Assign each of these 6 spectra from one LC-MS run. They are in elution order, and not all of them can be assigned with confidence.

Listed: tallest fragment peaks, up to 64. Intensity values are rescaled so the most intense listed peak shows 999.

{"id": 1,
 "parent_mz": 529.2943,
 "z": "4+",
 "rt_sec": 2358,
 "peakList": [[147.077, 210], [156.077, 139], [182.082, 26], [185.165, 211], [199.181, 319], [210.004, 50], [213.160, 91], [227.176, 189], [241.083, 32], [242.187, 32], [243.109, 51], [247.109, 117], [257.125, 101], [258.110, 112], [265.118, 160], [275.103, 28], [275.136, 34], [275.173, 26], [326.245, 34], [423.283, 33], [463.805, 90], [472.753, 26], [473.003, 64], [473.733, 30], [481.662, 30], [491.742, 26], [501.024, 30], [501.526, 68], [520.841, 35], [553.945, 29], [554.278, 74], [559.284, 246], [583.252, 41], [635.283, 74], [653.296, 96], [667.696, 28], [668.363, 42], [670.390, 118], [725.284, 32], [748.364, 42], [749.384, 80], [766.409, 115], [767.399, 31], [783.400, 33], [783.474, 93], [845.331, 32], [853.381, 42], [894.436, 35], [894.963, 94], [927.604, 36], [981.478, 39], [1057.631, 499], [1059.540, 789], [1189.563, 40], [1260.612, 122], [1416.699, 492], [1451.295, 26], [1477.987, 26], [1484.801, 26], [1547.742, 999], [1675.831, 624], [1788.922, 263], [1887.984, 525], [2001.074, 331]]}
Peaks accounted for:
- 1547.74: y14
- 1675.83: y15
- 1887.98: y17
- 1416.70: y13
- 2001.07: y18
- 199.18: a2
- 1788.92: y16
- 559.28: y15^3
- 185.17: int. LV-CO
- 227.18: b2
- 156.08: y1
- 1260.61: y11
- 894.96: y16^2
- 213.16: int. LV
- 243.11: y2
- 853.38: y7
- 1189.56: y10
- 981.48: y8
- 326.25: b3
- 725.28: y6
- 242.19: int. IK
- 501.02: y18^4
- 667.70: y18^3
- 472.75: y17^4
Call: ILVIKMGVAAHKKSHEESH, probability 99%
Mods: none | Calculated mass: 2113.1466 Da | Intensity explained: 58% | Protein match: Protein S100-A8 (S100A8, P05109) | Location: 73-91

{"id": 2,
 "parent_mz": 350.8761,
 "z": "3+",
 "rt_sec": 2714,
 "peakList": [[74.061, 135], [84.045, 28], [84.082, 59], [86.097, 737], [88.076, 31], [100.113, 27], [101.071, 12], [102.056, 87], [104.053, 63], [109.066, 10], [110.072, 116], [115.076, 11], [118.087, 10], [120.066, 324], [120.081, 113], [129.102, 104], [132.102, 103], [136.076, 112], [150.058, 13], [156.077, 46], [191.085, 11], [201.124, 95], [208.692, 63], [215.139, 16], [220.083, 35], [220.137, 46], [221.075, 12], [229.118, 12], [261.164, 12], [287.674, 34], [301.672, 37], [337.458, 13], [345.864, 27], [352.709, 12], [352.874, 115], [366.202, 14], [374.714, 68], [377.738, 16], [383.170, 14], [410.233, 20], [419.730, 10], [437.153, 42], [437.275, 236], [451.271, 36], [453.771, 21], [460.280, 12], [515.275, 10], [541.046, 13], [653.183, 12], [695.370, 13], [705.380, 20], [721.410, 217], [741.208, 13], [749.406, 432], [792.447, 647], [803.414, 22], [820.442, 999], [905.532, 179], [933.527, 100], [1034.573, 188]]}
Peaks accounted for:
- 820.44: b7
- 86.10: imm(L/I)
- 749.41: b6
- 74.06: a1
- 110.07: imm(H)
- 132.10: y1
- 220.14: y4^2
- 803.41: b7-NH3
- 366.20: b6-H2O^2
Call: TTRRPHAVL, probability 35%

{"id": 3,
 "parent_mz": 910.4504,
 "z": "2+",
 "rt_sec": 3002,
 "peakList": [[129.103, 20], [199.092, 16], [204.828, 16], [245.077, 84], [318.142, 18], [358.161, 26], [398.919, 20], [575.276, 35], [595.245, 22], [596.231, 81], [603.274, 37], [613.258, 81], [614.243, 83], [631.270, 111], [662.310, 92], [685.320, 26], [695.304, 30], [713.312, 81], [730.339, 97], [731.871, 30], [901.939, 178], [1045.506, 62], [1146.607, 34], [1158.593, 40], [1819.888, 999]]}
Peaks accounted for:
- 1819.89: p
- 901.94: p-NH3^2
- 662.31: y6
- 245.08: b2
- 1045.51: b9
- 1158.59: b10
- 575.28: y5
- 731.87: y13^2
- 358.16: b3
- 318.14: y3
Call: DEITSEKEIISKEQGN, probability 90%
Mods: none | Calculated mass: 1818.8847 Da | Intensity explained: 67% | Protein match: Phenylalanine--tRNA ligase beta subunit (FARSB, Q9NSD9) | Location: 36-51

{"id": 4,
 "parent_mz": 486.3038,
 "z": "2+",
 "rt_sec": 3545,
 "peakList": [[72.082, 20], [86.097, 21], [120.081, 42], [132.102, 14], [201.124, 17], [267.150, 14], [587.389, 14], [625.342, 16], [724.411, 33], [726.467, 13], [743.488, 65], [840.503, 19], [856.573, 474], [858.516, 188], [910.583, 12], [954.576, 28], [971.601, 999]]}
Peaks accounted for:
- 971.60: p
- 856.57: y7
- 743.49: y6
- 724.41: b6-NH3
- 86.10: imm(L/I)
- 72.08: imm(V)
- 840.50: b7
- 201.12: a2
- 625.34: b5-NH3
- 132.10: y1
- 587.39: y5
- 726.47: y6-NH3
Call: DLRTRVVL, probability 95%
Mods: none | Calculated mass: 970.5924 Da | Intensity explained: 86% | Protein match: Beta-glucuronidase (GUSB, P08236) | Location: 114-121

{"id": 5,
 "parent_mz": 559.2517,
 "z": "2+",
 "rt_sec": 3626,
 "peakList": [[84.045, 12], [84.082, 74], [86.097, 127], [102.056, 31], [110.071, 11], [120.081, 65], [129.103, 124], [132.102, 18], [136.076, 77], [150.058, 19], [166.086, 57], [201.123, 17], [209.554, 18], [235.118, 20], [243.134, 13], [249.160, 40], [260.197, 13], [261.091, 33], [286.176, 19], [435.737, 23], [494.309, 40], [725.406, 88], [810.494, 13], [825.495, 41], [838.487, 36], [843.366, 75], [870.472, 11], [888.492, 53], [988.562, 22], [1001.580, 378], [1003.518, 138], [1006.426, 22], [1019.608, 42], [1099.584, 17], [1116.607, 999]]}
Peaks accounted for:
- 136.08: imm(Y)
- 84.08: imm(K-NH3)
- 120.08: imm(F)
- 166.09: y1
- 102.06: imm(E)
- 84.05: imm(E-H2O)
Call: KYWSGNSEF, probability 25%

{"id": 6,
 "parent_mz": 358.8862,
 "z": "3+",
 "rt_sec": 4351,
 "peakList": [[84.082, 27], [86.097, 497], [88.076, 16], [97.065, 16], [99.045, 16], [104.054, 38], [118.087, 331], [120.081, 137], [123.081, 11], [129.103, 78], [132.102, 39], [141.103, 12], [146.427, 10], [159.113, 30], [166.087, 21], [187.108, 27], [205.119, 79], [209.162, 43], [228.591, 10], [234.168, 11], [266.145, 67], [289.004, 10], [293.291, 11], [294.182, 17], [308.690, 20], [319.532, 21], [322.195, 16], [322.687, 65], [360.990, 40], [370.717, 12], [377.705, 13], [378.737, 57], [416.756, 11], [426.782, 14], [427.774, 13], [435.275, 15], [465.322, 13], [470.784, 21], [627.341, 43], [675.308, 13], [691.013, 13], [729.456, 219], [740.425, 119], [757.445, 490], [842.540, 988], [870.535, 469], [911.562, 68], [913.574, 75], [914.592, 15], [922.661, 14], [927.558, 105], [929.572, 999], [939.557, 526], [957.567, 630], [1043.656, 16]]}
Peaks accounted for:
- 929.57: a8
- 842.54: a7
- 957.57: b8
- 939.56: b8-H2O
- 86.10: imm(L/I)
- 757.45: b6
- 870.54: b7
- 118.09: y1
- 729.46: a6
- 740.43: b6-NH3
- 205.12: y2
- 266.15: b4^2
- 322.69: b5^2
- 627.34: b5-NH3
- 104.05: imm(M)
- 187.11: y2-H2O
- 370.72: b6-NH3^2
Call: MRSRLLLSV, probability 95%
Mods: none | Calculated mass: 1073.6379 Da | Intensity explained: 84% | Protein match: Protein DEPP1 (DEPP1, Q9NTK1) | Location: 1-9

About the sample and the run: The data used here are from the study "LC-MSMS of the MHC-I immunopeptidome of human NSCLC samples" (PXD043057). Sample: Homo sapiens. The experiment did not involve protease digestion of the sample. Instrument of acquisition: orbitrap.